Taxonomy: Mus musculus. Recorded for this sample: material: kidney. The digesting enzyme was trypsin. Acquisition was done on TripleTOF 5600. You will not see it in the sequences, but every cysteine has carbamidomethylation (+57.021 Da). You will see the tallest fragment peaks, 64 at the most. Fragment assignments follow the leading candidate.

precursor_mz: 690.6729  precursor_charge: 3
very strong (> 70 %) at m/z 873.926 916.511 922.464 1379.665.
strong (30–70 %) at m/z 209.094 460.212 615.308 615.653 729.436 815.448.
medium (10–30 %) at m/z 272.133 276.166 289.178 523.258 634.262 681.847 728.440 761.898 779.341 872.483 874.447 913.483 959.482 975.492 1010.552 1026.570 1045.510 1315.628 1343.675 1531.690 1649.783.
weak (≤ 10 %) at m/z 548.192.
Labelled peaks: [(272.133, "y2-NH3"), (460.212, "b5-H2O"), (523.258, "y8^2"), (873.926, "y15^2"), (1045.510, "y8"), (1649.783, "y14")]
Peptide: EPPPGAEAYIPQRYPDNR (prob. 0.60)
Measured neutral mass: 2068.997 Da